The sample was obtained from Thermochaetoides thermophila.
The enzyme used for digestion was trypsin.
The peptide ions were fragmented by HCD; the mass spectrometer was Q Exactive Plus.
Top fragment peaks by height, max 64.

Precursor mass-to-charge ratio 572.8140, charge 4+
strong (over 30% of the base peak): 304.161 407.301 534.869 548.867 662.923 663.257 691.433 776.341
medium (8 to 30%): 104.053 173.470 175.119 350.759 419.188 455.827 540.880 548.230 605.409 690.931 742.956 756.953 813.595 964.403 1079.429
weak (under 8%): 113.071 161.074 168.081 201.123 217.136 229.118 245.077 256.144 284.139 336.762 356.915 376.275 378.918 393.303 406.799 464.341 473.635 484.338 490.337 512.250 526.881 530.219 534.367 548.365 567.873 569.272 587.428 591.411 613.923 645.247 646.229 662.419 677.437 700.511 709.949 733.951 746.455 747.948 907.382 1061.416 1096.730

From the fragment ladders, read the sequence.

Neutral mass 2287.227 Da (precursor m/z 572.8140, 4+).

y series, reading in from the C-terminus, initial value water plus a proton (19.018):
y1 175.119: +156.101 = R
y2 304.161: +129.042 = E
y3 419.188: +115.027 = D
y4 548.230: +129.042 = E
y5 663.257: +115.027 = D
y6 776.341: +113.084 = L/I
y7 907.382: +131.041 = M
y8 964.403: +57.021 = G
y9 1079.429: +115.026 = D
MH+ - last y ion: 1208.81 = an open gap

b series, N-terminal residue first, counted from a proton (1.007):
b1 587.428: +586.421 = K(+229.16) with the terminal +229.16
b2 700.511: +113.083 = L/I
b3 813.595: +113.084 = L/I
b5 1096.730: +283.135 = tentatively P + W, order unknown

b 1096.730 plus y 1079.429 differs from the neutral mass plus two protons by 113.08 = L/I

Together the steps give [+229.1629]-K[+229.1629]LL<283.135>LDGMLDEDER, with each open stretch written as its mass. I and L are not distinguished.

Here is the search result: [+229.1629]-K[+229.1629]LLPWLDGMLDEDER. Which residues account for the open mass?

Gap 283.135 -> PW (283.132)
Whole peptide: calculated 2287.229 Da, measured 2287.227.

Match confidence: 0.99
Peaks accounted for:
* 175.119 = y1
* 304.161 = y2
* 419.188 = y3
* 548.230 = y4
* 663.257 = y5
* 776.341 = y6
* 907.382 = y7
* 964.403 = y8
* 1079.429 = y9
* 587.428 = b1
* 700.511 = b2
* 350.759 = b2++
* 813.595 = b3
* 407.301 = b3++
* 455.827 = b4++
* 1096.730 = b5
* 548.867 = b5++
* 605.409 = b6++
* 662.923 = b7++
* 691.433 = b8++
* 756.953 = b9++
* 530.219 = y4-H2O
* 645.247 = y5-H2O
* 646.229 = y5-NH3
* 1061.416 = y9-H2O
* 747.948 = b9-H2O++
* 201.123 = internal LD-CO
* 229.118 = internal LD
* 245.077 = internal DE
* 256.144 = internal PW-CO
* 284.139 = internal PW
* 512.250 = internal PWLD
* 569.272 = internal PWLDG
* 104.053 = imm(M)